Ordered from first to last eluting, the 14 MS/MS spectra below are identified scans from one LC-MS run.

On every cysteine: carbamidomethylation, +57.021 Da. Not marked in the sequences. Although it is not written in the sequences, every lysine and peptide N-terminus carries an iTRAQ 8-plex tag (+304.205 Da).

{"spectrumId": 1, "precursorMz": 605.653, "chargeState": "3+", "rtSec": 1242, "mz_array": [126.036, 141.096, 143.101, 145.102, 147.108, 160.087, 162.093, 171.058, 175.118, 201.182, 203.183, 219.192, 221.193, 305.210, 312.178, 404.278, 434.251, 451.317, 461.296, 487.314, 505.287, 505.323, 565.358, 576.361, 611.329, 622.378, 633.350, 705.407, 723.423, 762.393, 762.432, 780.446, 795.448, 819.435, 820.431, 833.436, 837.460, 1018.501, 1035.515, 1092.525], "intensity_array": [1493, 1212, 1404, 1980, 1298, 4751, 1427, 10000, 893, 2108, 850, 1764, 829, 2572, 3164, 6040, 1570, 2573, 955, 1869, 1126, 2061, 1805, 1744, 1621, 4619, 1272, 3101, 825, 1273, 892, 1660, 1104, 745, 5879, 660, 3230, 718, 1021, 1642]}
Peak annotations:
mz,ion
305.210,cleaved tag
434.251,b1
451.317,y1
505.287,b2
565.358,y2
633.350,b3
762.393,b4
762.432,y4-H2O
780.446,y4
1035.515,b7
Proposed peptide: EAQEMAASQNK (99%)
Monoisotopic mass: 1813.9454 Da
Backbone bonds with an ion: 7 of 10
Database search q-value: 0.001
Protein match: E3 ubiquitin-protein ligase RNF212B (Rnf212b, D3Z423)
Observed mass: 1813.937 Da

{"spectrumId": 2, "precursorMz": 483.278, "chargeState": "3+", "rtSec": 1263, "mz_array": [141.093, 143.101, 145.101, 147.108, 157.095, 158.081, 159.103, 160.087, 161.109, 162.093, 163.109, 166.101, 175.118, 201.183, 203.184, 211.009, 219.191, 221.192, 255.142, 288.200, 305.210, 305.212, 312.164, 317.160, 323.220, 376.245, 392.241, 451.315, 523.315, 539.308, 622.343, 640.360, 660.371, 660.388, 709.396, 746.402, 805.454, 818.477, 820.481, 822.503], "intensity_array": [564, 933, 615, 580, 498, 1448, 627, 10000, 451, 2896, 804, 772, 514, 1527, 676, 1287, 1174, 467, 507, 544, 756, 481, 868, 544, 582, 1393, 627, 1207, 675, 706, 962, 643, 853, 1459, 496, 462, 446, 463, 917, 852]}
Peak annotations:
mz,ion
305.210,cleaved tag
392.241,b1
451.315,y1
539.308,b2
622.343,b3-H2O
640.360,b3
709.396,y3
Proposed peptide: SFTVEEK (90%)
Monoisotopic mass: 1446.8180 Da
Backbone bonds with an ion: 5 of 6
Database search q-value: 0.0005
Protein match: Interleukin-1 receptor-like 1 (Il1rl1, P14719)
Observed mass: 1446.812 Da

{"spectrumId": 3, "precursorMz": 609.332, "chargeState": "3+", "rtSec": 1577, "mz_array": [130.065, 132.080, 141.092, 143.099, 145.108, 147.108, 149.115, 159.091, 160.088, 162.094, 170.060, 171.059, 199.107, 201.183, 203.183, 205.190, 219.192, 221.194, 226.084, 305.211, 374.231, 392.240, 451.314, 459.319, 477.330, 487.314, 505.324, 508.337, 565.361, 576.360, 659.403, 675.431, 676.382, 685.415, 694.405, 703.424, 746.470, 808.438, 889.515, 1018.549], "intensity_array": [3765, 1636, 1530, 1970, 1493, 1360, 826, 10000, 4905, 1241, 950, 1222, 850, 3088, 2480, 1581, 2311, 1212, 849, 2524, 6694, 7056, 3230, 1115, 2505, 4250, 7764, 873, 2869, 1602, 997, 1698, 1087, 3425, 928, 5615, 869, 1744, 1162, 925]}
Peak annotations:
mz,ion
159.091,W immonium
199.107,internal PT
305.211,cleaved tag
392.240,b1
451.314,y1
477.330,a2
487.314,b2-H2O
505.324,b2
565.361,y2
675.431,a4
676.382,y3-H2O
685.415,b4-H2O
694.405,y3
703.424,b4
808.438,y4
889.515,b5
1018.549,b6
Proposed peptide: SLPTWENENK (99%)
Monoisotopic mass: 1824.9831 Da
Backbone bonds with an ion: 8 of 9
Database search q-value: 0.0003
Protein match: Cellular retinoic acid-binding protein 1 (Crabp1, P62965)
Observed mass: 1824.974 Da

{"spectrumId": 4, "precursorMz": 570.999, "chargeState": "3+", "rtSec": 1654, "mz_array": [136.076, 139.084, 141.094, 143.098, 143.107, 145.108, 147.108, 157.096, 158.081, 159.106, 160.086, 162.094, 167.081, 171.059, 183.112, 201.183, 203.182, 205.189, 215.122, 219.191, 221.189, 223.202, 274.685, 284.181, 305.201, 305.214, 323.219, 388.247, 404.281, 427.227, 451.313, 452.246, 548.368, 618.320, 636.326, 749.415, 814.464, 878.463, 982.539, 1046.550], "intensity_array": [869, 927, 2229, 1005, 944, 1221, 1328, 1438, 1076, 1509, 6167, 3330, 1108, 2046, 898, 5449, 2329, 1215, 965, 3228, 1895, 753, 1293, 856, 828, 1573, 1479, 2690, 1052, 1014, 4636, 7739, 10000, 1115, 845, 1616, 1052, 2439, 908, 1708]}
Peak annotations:
mz,ion
274.685,y2++
451.313,y1
452.246,b1
548.368,y2
618.320,b3-H2O
636.326,b3
749.415,b4
878.463,b5
1046.550,b7-H2O
Proposed peptide: M(ox)PSLEVSVPK (99%)
Monoisotopic mass: 1709.9847 Da
Backbone bonds with an ion: 6 of 9
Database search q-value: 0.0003
Protein match: AHNAK nucleoprotein (Ahnak, E9Q616)
Observed mass: 1709.975 Da

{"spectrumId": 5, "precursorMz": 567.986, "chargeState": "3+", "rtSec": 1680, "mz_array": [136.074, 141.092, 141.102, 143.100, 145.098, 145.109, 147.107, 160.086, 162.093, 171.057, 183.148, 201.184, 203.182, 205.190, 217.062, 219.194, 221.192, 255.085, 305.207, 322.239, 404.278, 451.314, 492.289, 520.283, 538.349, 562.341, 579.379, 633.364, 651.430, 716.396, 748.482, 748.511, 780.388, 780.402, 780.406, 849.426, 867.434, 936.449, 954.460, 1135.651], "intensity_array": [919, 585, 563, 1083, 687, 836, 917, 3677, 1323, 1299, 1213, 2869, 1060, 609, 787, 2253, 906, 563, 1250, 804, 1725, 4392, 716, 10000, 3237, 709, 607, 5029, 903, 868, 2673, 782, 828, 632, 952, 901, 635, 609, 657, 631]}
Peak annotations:
mz,ion
404.278,b1
451.314,y1
562.341,y2-NH3
579.379,y2
Proposed peptide: VLTQDDFQK (90%)
Monoisotopic mass: 1700.9559 Da
Backbone bonds with an ion: 3 of 8
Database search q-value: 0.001
Protein match: Protein SDA1 homolog (Sdad1, Q80UZ2)
Observed mass: 1700.936 Da

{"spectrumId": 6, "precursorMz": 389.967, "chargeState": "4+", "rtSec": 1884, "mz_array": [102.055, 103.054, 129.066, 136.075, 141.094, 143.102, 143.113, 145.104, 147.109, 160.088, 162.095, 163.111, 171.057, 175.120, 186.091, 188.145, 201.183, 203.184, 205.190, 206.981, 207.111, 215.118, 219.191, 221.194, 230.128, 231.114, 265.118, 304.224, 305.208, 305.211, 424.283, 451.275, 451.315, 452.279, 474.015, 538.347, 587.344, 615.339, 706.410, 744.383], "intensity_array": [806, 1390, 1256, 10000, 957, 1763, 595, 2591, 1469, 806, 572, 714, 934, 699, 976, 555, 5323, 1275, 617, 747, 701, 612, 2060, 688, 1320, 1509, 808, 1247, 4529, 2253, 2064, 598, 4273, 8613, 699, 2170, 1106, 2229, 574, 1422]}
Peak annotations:
mz,ion
102.055,E immonium
136.075,Y immonium
305.211,cleaved tag
424.283,a1
451.315,y1
452.279,b1
538.347,y2
587.344,a2
615.339,b2
744.383,b3
Proposed peptide: FYEQFSK (99%)
Monoisotopic mass: 1555.8496 Da
Backbone bonds with an ion: 5 of 6
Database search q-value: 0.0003
Protein match: Heat shock protein HSP 90-alpha (Hsp90aa1, P07901)
Observed mass: 1555.839 Da

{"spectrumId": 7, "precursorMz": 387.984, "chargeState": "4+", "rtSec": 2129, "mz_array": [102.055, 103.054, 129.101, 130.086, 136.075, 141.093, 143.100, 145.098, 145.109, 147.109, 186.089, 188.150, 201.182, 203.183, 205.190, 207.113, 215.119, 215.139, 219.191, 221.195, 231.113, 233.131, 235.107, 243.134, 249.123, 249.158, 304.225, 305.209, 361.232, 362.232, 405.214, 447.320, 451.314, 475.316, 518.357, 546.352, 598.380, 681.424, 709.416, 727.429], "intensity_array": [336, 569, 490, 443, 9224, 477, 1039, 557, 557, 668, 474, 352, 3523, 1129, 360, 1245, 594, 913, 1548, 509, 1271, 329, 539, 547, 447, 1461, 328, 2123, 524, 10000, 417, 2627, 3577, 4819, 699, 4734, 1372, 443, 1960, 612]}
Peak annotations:
mz,ion
102.055,E immonium
136.075,Y immonium
207.113,internal AY-CO
215.139,internal IE-CO
235.107,internal AY
243.134,internal IE
305.209,cleaved tag
362.232,b1
447.320,a2
451.314,y1
475.316,b2
518.357,a3
546.352,b3
598.380,y2
681.424,a4
709.416,b4
727.429,y3
Proposed peptide: GIAYIEFK (99%)
Monoisotopic mass: 1547.9173 Da
Backbone bonds with an ion: 7 of 7
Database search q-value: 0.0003
Protein match: Nucleolin (Ncl, P09405)
Observed mass: 1547.907 Da

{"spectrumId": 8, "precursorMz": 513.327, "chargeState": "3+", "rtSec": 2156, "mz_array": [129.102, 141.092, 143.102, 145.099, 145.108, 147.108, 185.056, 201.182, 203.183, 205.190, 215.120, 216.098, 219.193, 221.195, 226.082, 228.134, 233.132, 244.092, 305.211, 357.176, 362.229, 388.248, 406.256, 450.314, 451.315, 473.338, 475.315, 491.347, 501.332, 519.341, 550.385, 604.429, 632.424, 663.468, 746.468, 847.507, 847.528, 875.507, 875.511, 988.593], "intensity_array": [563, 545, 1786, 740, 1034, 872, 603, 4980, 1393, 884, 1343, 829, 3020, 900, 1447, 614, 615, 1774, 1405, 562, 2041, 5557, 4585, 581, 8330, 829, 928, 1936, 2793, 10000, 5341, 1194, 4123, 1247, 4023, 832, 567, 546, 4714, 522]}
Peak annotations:
mz,ion
216.098,internal NE-CO
226.082,internal NE-H2O
228.134,internal IN
244.092,internal NE
305.211,cleaved tag
357.176,internal INE
388.248,y4-NH3++
406.256,b1
451.315,y1
491.347,a2
501.332,b2-H2O
519.341,b2
550.385,y2
604.429,a3
632.424,b3
663.468,y3
746.468,b4
875.511,b5
988.593,b6
Proposed peptide: TLINELVK (99%)
Monoisotopic mass: 1536.9701 Da
Backbone bonds with an ion: 7 of 7
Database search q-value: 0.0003
Protein match: Cytoplasmic dynein 1 heavy chain 1 (Dync1h1, Q9JHU4)
Observed mass: 1536.959 Da

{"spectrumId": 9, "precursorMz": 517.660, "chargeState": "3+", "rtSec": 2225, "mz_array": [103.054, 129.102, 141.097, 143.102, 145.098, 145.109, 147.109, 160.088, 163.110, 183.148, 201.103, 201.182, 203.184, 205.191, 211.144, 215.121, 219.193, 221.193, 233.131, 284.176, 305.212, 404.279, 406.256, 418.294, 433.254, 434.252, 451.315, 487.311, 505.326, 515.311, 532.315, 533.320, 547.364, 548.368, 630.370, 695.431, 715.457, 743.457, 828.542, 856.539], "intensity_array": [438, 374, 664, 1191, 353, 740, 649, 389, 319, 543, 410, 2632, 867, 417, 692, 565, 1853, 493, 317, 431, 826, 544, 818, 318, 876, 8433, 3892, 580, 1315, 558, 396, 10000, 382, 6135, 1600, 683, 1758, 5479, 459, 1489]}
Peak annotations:
mz,ion
183.148,internal PL-CO
211.144,internal PL
305.212,cleaved tag
406.256,a1
434.252,b1
451.315,y1
505.326,a2
515.311,b2-H2O
533.320,b2
548.368,y2
630.370,b3
695.431,y3
715.457,a4
743.457,b4
828.542,a5
856.539,b5
Proposed peptide: EVPLIFPK (99%)
Monoisotopic mass: 1549.9693 Da
Backbone bonds with an ion: 7 of 7
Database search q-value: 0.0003
Observed mass: 1549.958 Da

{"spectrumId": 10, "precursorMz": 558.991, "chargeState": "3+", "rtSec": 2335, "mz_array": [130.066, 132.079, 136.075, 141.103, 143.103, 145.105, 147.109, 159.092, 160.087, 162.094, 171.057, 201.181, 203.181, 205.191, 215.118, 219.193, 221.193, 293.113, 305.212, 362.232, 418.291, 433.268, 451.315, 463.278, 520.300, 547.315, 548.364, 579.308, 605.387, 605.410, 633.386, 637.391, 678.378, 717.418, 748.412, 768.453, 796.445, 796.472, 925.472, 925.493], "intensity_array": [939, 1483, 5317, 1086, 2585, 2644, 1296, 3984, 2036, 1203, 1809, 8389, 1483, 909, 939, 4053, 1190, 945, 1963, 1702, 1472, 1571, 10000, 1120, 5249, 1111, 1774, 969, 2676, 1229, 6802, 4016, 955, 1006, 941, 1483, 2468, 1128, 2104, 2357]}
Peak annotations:
mz,ion
136.075,Y immonium
159.092,W immonium
293.113,internal YE
305.212,cleaved tag
362.232,b1
451.315,y1
463.278,b2
520.300,b3
605.387,a4
633.386,b4
637.391,y2
768.453,a5
796.445,b5
925.493,b6
Proposed peptide: GTGLYELWK (99%)
Monoisotopic mass: 1673.9602 Da
Backbone bonds with an ion: 8 of 8
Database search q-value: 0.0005
Protein match: Elongator complex protein 3 (Elp3, Q9CZX0)
Observed mass: 1673.951 Da

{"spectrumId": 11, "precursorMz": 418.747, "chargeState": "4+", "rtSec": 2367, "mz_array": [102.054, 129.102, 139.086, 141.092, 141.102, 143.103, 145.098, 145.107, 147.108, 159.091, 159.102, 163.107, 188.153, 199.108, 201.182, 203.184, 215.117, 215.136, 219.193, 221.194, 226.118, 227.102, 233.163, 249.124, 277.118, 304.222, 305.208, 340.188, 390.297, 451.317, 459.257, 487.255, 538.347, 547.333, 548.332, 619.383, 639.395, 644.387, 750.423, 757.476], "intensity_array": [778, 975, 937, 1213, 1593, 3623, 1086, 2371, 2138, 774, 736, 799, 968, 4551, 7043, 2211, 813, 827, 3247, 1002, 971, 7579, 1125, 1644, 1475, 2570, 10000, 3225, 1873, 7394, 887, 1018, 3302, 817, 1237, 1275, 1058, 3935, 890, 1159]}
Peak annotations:
mz,ion
102.054,E immonium
340.188,internal PEL
390.297,a1
451.317,y1
487.255,internal PELF
538.347,y2
639.395,y3
644.387,b3
750.423,y4-H2O
757.476,b4
Proposed peptide: LPELFETSK (99%)
Monoisotopic mass: 1670.9704 Da
Backbone bonds with an ion: 5 of 8
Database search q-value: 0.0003
Protein match: Immunoglobulin-binding protein 1 (Igbp1, Q61249)
Observed mass: 1670.959 Da

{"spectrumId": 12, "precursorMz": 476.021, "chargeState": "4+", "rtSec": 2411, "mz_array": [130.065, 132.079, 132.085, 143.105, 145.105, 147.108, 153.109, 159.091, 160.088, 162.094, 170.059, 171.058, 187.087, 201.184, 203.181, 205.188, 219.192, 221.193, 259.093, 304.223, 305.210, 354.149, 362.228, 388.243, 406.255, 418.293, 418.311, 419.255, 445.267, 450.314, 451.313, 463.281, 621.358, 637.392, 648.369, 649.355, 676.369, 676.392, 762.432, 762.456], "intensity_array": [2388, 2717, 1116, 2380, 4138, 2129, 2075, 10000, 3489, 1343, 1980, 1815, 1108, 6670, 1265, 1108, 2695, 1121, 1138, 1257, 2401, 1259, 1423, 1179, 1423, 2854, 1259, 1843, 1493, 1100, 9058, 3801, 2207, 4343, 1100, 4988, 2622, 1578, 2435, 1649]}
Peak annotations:
mz,ion
159.091,W immonium
305.210,cleaved tag
406.255,b1
419.255,y4++
445.267,b2-H2O
451.313,y1
463.281,b2
621.358,a3
637.392,y2
649.355,b3
762.432,b4
Proposed peptide: TGWINTSSIWK (99%)
Monoisotopic mass: 1900.0668 Da
Backbone bonds with an ion: 7 of 10
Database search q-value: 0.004
Protein match: Isoleucine--tRNA ligase, mitochondrial (Iars2, Q8BIJ6)
Observed mass: 1900.055 Da

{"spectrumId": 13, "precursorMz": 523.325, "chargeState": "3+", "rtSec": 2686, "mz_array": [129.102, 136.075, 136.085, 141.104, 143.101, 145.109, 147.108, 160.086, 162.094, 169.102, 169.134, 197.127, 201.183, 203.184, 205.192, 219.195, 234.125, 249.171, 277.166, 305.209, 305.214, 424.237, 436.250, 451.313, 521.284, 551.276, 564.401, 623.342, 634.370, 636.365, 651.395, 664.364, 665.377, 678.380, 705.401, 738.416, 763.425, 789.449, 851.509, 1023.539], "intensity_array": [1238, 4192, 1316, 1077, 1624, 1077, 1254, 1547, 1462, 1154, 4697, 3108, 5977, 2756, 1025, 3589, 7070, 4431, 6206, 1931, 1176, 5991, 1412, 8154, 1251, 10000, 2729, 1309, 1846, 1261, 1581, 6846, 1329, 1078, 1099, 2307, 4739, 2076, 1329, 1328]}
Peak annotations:
mz,ion
305.209,cleaved tag
436.250,b1
451.313,y1
551.276,b2
564.401,y2
636.365,a3
664.364,b3
763.425,b4
Proposed peptide: MDLVLQLK (99%)
Monoisotopic mass: 1566.9629 Da
Backbone bonds with an ion: 6 of 7
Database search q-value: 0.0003
Observed mass: 1566.953 Da

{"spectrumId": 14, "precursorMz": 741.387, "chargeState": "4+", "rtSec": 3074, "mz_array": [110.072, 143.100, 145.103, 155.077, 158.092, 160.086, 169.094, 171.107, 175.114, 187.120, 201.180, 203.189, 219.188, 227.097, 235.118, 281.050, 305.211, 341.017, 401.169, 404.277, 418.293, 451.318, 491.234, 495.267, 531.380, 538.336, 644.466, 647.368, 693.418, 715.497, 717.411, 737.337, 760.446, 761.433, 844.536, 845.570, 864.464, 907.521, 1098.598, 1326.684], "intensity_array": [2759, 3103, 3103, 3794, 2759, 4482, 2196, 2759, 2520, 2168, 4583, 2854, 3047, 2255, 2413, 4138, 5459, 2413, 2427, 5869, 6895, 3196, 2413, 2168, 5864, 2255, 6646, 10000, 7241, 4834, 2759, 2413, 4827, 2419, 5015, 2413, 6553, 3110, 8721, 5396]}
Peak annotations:
mz,ion
110.072,H immonium
158.092,y1-NH3
305.211,cleaved tag
404.277,b1
491.234,y4
647.368,b3
717.411,y6
760.446,b4
864.464,y7
907.521,b5
1098.598,y9
1326.684,y11
Proposed peptide: VQDLFCSVGLNVNNPHFLIMQGR (90%)
Monoisotopic mass: 2961.5260 Da
Backbone bonds with an ion: 9 of 22
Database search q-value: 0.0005
Protein match: Structural maintenance of chromosomes protein 2 (Smc2, Q8CG48)
Observed mass: 2961.519 Da

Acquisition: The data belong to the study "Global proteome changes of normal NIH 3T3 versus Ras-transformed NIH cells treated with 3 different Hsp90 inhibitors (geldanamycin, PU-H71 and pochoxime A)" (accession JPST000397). Sampled organism(s): Mus musculus. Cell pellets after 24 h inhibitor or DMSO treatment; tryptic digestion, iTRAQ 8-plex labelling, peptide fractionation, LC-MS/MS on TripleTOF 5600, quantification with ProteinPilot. The proteins were cleaved with trypsin. The measurements were made on TripleTOF 5600.